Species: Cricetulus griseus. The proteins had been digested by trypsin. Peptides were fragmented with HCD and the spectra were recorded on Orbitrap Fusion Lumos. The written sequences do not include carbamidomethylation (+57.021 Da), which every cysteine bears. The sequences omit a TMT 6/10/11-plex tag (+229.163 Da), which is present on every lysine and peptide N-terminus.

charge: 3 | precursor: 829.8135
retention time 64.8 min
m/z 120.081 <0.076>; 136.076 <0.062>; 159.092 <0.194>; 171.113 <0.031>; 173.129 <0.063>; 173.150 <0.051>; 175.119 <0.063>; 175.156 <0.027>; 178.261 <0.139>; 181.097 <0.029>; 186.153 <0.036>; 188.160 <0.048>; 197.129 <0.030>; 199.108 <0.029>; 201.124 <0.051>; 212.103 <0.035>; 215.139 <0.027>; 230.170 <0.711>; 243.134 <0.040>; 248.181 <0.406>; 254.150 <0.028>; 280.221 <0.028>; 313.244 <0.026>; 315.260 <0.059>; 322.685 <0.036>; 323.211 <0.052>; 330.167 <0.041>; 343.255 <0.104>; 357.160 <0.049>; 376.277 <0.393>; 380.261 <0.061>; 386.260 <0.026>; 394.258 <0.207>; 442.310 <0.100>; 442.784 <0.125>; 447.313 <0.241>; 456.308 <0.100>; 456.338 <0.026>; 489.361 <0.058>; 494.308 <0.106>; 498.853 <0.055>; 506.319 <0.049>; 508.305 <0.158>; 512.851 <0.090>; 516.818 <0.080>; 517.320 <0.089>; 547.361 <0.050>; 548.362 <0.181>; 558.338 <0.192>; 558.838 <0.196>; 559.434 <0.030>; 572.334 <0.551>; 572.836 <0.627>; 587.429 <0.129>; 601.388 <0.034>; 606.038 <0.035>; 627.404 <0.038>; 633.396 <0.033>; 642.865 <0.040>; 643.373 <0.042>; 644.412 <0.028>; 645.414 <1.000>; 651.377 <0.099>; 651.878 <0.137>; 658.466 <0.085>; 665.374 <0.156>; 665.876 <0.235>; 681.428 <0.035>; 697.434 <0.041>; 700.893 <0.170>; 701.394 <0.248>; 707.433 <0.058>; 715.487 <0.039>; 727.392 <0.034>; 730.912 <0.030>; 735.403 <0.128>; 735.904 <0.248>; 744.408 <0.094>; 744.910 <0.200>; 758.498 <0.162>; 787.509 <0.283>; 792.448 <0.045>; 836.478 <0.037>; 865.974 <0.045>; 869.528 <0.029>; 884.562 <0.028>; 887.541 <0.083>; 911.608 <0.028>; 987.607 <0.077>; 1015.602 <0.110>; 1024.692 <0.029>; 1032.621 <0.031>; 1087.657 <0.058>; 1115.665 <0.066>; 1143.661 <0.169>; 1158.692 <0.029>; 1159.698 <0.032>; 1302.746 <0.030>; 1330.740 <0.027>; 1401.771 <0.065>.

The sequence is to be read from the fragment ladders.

The precursor is at m/z 829.8135, its charge is 3+, and its neutral mass is 2486.419 Da.

Reading from the C-terminal end, the y series starts at water plus a proton (19.018):
y1 376.277: +357.259 = K(+229.16)
y2 447.313: +71.036 = A
y3 548.362: +101.049 = T
y4 645.414: +97.052 = P
y5 758.498: +113.084 = L/I
y6 887.541: +129.043 = E
y8 1087.657: +200.116 = maybe L/I + S, or T + V; order not shown
y9 1158.692: +71.035 = A
Last y -> MH+ (whole peptide): 1328.73 = a stretch of undetermined residues

b ions: N-terminus first, starting mass one proton (1.007):
b1 587.429: +586.422 = K(+229.16) with the terminal +229.16
b2 658.466: +71.037 = A
b3 787.509: +129.043 = E
b4 884.562: +97.053 = P
b5 1015.602: +131.040 = M
b6 1143.661: +128.059 = Q

Across the two ladders, b 1143.661 to the complement of y 1158.692: 186.08 = W

Reading, N- to C-terminus: KAEPMQWA[200.116 Da]ELPTAK (unresolved stretches are given as masses). Leu and Ile weigh the same, so both are written L.

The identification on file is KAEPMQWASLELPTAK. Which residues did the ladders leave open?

- SL: calculated 200.116, observed 200.116
Calculated mass 2486.418 Da; observed 2486.419 Da.

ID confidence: 99%
What each peak is:
159.092  Imm-W
171.113  internal PT-CO
173.129  internal SL-CO
181.097  internal PT-H2O
199.108  internal PT
201.124  internal SL
215.139  internal LE-CO
230.170  whole tag
243.134  internal LE
323.211  y4^2
330.167  internal SLE
357.160  internal PMQ
376.277  y1
394.258  b3^2
442.784  b4^2
447.313  y2
508.305  b5^2
548.362  y3
559.434  a1
572.334  b6^2
572.836  b6^2 13C
587.429  b1
627.404  y4-H2O
645.414  y4
658.466  b2
665.374  b7^2
665.876  b7^2 13C
700.893  b8^2
701.394  b8^2 13C
735.403  b9-H2O^2
744.408  b9^2
758.498  y5
787.509  b3
869.528  y6-H2O
884.562  b4
887.541  y6
987.607  a5
1015.602  b5
1087.657  y8
1115.665  a6
1143.661  b6
1158.692  y9
1159.698  y9 13C